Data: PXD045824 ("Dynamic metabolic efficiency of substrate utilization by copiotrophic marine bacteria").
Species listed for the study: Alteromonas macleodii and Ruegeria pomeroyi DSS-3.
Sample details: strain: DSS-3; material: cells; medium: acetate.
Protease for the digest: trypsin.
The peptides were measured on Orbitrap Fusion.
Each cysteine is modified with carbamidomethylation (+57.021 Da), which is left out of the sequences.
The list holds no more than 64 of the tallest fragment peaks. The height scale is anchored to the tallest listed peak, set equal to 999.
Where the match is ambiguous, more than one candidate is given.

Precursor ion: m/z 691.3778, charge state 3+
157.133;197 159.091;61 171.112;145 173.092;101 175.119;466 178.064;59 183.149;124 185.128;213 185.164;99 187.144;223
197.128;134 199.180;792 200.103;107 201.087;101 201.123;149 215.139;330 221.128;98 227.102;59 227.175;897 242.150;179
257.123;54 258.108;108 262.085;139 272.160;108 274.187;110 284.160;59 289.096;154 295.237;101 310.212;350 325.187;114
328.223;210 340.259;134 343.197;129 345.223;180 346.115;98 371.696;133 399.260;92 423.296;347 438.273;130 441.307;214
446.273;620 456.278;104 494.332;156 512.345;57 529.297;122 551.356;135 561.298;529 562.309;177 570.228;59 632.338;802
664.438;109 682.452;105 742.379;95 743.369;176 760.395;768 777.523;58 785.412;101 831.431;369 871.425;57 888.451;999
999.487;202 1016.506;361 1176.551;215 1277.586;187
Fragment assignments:
175.119  y1
274.187  y2
345.223  y3
446.273  y4
561.298  y5
632.338  y6
760.395  y7
831.431  y8
888.451  y9
1016.506  y10
1176.551  y11
1277.586  y12
227.175  b2
340.259  b3
441.307  b4
682.452  b7
742.379  y7-H2O
743.369  y7-NH3
371.696  y7-H2O^2+
871.425  y9-NH3
999.487  y10-NH3
423.296  b4-H2O
664.438  b7-H2O
777.523  b8-H2O
199.180  a2
157.133  internal LA-CO
171.112  internal GL
173.092  internal TA
185.128  internal LA
187.144  internal LT-CO
197.128  internal LT-H2O
200.103  internal AQ
215.139  internal LT
242.150  internal LAG
257.123  internal QGA
262.085  internal TC
272.160  internal GLT
289.096  internal CQ
310.212  internal LLT-H2O
328.223  internal LLT
343.197  internal TLAG
346.115  internal CQG
399.260  internal LTLA
Shortlist:
- LLLTLAGLTCQGAQADTAVR (high, 98%)
Chemical formula: C88H154N26O29S
Calculated monoisotopic mass: 2071.1096 Da
Precursor error: +1.0 ppm
Bonds covered: 16 of 19
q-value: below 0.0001
Taxon: Ruegeria pomeroyi
Order not fixed by the main ion series: L5-G7